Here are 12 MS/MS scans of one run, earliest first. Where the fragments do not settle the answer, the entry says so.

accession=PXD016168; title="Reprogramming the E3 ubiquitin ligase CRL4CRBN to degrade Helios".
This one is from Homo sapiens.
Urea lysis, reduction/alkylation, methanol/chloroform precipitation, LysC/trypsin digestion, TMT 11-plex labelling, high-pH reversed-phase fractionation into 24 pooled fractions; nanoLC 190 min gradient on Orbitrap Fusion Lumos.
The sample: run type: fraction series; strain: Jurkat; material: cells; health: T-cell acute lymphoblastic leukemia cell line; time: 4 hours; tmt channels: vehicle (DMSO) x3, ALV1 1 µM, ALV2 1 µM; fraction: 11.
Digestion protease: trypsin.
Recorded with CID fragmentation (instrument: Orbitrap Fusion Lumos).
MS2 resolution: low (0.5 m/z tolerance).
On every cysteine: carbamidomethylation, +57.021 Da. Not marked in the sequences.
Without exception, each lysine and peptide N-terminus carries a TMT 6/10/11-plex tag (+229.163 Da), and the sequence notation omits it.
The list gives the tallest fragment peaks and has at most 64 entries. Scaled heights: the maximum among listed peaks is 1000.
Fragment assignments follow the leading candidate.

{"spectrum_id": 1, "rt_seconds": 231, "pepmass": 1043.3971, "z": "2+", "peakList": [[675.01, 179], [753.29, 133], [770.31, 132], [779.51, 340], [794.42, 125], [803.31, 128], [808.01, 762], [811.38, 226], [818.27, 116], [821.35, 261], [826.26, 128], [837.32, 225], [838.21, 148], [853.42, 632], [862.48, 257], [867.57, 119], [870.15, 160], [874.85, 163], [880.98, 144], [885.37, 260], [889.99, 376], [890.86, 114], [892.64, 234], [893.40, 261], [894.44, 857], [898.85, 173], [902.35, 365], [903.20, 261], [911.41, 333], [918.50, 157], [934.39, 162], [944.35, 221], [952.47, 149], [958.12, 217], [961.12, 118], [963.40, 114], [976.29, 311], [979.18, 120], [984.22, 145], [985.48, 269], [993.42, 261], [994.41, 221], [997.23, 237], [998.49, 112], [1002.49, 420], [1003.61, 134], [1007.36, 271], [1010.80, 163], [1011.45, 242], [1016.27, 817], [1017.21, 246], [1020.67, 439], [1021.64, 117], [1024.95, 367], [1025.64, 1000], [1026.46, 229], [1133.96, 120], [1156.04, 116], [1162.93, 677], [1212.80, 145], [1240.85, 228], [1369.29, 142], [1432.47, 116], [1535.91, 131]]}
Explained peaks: no ion series assigned
Possible peptides: unassigned

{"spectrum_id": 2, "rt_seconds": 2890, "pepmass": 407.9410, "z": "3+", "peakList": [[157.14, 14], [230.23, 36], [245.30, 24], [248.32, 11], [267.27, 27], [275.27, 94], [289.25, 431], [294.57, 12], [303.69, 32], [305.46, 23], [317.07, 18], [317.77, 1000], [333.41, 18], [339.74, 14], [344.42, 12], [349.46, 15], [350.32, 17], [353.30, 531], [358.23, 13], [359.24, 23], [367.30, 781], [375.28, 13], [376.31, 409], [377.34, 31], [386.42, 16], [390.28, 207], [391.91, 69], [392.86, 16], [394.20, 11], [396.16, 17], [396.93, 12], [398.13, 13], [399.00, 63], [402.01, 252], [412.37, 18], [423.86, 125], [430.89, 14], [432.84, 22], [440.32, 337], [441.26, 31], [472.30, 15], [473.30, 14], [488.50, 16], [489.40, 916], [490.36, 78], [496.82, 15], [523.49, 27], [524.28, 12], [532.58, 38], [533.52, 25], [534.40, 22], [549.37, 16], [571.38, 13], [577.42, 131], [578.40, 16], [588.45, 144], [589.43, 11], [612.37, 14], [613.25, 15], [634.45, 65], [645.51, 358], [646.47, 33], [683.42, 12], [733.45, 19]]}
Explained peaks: 245.30 y2 2+ | 289.25 b3 2+ | 317.77 b4 2+ | 359.24 y1-NH3 | 367.30 b5 2+ | 376.31 y1 | 377.34 y1 isotope | 391.91 y5 2+ | 402.01 p-H2O 3+ | 423.86 b6 2+ | 440.32 b2 | 441.26 b2 isotope | 489.40 y2 | 490.36 y2 isotope | 577.42 b3 | 578.40 b3 isotope | 588.45 y3 | 589.43 y3 isotope | 634.45 b4 | 645.51 y4 | 646.47 y4 isotope
Possible peptides:
- PLHGVLK 85%
- none of these 15%

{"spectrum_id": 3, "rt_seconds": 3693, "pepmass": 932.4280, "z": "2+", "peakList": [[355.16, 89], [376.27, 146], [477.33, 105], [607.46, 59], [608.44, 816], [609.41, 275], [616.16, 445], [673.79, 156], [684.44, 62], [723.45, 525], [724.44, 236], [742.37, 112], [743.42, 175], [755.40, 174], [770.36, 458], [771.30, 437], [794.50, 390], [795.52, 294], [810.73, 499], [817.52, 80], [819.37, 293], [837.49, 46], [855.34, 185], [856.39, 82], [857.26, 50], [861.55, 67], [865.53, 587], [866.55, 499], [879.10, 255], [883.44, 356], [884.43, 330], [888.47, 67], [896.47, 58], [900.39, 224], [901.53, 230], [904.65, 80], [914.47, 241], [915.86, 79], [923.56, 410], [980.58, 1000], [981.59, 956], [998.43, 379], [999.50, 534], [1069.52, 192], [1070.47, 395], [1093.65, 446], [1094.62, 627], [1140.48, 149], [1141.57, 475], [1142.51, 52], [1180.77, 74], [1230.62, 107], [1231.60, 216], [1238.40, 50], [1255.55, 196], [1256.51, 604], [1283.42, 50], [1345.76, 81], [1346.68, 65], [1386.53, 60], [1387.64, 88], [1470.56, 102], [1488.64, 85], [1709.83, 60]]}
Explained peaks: no ion series assigned
Possible peptides: not identified

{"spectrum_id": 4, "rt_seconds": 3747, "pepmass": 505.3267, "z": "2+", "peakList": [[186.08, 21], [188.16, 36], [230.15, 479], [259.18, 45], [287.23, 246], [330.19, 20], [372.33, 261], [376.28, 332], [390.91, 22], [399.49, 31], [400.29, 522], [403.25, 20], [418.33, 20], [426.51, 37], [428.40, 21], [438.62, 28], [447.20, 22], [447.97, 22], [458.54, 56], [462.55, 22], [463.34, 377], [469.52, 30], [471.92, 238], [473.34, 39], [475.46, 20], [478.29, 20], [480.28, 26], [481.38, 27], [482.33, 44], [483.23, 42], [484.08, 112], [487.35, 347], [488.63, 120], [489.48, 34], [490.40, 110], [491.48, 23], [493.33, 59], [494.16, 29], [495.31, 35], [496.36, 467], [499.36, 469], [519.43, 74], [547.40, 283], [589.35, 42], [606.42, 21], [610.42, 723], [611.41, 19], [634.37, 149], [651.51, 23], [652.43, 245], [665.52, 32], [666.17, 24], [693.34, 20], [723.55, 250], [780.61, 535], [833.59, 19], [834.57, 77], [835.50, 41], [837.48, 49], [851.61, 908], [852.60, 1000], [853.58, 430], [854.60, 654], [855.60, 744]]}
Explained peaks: no ion series assigned
Possible peptides: unknown

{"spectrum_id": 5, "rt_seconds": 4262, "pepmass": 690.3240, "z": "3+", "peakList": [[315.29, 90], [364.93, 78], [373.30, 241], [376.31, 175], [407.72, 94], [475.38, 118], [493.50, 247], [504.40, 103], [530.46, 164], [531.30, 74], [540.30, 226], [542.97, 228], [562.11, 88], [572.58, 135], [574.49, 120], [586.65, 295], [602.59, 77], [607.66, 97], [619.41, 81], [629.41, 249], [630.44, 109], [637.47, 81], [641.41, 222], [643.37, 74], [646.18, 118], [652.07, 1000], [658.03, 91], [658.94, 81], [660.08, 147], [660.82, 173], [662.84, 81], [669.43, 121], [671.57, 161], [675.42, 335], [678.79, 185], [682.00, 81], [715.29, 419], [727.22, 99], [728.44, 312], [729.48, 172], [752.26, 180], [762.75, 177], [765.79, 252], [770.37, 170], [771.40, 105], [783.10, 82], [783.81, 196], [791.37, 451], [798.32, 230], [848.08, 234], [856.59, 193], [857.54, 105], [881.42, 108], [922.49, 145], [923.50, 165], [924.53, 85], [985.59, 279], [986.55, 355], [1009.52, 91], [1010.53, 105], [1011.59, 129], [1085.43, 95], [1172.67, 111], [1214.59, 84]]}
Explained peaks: no ion series assigned
Possible peptides: not identified

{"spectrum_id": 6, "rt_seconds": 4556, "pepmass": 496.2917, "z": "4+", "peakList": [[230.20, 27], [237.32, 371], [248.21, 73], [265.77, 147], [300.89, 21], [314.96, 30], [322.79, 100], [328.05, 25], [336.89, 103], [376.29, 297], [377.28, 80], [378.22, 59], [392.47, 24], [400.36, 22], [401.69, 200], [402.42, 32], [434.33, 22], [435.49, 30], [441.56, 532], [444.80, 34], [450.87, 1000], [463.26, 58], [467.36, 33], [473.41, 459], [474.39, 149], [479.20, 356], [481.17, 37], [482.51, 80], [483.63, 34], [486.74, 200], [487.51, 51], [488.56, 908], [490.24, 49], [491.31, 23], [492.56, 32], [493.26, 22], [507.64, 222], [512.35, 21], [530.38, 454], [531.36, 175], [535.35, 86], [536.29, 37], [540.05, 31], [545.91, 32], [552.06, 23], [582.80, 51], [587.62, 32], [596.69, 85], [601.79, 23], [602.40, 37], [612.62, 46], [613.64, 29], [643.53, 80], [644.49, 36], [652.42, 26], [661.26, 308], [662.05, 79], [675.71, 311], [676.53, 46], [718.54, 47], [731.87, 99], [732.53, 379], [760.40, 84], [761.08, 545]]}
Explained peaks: no ion series assigned
Possible peptides: unidentified

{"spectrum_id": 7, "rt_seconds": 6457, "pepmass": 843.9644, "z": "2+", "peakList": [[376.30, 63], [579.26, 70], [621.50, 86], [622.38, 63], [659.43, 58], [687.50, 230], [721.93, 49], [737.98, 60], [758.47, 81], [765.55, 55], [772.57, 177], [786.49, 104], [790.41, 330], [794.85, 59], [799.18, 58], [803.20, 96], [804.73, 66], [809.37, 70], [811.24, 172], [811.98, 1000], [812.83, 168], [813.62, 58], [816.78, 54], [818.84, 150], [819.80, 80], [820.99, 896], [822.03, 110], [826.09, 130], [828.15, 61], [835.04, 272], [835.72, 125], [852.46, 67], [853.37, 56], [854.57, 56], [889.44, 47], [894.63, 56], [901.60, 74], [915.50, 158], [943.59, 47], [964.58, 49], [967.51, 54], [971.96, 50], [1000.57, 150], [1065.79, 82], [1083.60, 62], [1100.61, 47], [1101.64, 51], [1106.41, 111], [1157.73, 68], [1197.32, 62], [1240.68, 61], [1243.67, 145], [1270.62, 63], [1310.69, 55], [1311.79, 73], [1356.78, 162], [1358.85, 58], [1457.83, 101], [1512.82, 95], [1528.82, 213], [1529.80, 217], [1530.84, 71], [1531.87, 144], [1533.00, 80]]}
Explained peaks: no ion series assigned
Possible peptides: unknown

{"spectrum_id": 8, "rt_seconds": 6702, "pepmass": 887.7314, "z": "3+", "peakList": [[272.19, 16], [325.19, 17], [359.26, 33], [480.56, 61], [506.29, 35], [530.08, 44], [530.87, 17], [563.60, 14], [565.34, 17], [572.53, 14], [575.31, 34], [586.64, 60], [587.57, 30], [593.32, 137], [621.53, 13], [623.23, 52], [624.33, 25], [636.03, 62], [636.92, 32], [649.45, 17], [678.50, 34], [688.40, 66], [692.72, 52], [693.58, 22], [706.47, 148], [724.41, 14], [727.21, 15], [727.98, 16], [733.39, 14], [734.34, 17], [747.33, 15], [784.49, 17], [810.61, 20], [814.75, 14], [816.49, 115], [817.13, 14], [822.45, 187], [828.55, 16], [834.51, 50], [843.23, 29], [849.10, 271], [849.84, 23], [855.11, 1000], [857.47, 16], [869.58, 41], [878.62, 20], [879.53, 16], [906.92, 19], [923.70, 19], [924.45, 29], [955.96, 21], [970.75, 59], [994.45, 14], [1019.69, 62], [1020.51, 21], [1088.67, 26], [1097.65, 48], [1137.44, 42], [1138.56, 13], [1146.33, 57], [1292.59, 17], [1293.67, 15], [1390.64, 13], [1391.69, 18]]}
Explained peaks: no ion series assigned
Possible peptides: unidentified

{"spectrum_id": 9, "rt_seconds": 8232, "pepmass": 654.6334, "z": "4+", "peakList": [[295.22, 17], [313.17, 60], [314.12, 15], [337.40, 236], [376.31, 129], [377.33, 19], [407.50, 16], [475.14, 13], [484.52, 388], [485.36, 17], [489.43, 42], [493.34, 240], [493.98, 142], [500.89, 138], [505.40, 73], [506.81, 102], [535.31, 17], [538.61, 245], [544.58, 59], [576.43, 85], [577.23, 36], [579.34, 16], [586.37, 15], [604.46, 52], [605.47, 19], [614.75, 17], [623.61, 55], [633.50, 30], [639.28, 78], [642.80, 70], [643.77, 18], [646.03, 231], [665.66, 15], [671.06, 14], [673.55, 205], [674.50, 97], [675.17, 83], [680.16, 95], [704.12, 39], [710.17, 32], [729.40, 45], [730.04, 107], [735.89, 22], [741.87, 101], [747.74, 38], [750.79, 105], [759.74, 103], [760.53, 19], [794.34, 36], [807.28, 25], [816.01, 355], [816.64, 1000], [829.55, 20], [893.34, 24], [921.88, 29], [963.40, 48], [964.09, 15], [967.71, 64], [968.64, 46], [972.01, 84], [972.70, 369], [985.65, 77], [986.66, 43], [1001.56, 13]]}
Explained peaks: 337.40 y4 2+ | 376.31 y1 | 377.33 y1 isotope | 489.43 y2 | 493.34 y8 2+ | 506.81 b11 3+ | 576.43 y3 | 577.23 y3 isotope | 673.55 y4 | 674.50 y4 isotope | 680.16 y17 3+ | 730.04 y12 2+ | 750.79 y19 3+ or b11-H2O 2+ | 759.74 b11 2+ | 816.01 b12 2+ | 893.34 b14 2+ | 967.71 y8-H2O | 972.01 b16 2+ | 985.65 y8 | 986.66 y8 isotope
Possible peptides:
- HPDLVRPLQMTIPGGTPSLK 95%

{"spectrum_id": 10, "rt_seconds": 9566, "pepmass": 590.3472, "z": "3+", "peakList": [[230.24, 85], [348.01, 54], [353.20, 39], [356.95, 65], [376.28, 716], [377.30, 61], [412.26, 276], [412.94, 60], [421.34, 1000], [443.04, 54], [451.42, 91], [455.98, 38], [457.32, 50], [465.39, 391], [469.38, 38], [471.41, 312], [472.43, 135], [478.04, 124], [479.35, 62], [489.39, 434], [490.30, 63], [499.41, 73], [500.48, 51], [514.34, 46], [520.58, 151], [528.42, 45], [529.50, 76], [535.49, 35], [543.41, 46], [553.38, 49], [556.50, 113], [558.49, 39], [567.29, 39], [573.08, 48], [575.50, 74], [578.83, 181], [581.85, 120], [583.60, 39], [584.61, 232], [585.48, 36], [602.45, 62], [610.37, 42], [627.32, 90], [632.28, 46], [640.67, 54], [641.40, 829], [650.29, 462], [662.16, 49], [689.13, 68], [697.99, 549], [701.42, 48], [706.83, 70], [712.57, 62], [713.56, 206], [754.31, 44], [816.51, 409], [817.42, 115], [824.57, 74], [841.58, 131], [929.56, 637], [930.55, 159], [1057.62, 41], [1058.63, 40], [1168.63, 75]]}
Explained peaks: no ion series assigned
Possible peptides: none found

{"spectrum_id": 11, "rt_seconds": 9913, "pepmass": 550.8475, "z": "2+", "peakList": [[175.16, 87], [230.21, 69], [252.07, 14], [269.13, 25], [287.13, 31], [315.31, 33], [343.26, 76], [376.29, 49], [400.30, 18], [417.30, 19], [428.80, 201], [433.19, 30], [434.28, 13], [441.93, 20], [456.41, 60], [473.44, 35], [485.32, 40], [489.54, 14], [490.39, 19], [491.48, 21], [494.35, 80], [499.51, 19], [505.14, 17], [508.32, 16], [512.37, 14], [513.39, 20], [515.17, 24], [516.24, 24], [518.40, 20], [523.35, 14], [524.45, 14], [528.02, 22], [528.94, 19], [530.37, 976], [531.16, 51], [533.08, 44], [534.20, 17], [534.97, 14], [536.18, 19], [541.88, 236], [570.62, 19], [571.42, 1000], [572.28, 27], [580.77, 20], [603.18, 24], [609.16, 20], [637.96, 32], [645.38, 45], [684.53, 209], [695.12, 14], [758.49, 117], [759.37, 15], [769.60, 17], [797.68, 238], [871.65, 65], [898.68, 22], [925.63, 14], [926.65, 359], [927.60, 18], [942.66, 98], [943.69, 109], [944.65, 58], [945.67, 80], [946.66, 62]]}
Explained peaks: 175.16 y1 | 287.13 y2-NH3 | 315.31 a1 | 343.26 b1 | 456.41 b2 | 541.88 p-H2O 2+ | 645.38 y5 | 684.53 b4 | 758.49 y6 | 759.37 y6 isotope | 797.68 b5 | 898.68 a6 | 926.65 b6 | 927.60 b6 isotope
Possible peptides:
- IIEVLER 75%
- LLEVIER 15%
Leucine and isoleucine cannot be told apart here.

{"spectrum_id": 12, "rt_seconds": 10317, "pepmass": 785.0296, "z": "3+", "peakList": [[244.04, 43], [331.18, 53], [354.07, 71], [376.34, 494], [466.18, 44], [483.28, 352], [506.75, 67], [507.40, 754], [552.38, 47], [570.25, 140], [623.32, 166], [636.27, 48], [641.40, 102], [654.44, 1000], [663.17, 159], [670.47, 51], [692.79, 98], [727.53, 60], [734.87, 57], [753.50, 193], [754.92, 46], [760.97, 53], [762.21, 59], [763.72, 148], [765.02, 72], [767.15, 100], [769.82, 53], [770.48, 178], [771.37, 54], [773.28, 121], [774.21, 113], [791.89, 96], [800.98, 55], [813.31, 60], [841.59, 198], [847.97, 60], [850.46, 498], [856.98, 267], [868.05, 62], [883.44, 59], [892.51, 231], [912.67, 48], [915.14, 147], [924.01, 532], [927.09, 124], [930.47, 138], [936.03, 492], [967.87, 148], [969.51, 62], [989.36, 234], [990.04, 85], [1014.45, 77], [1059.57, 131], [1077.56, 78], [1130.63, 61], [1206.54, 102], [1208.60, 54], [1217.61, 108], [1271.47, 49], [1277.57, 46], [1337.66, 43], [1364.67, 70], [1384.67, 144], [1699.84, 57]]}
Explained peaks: no ion series assigned
Possible peptides: unidentified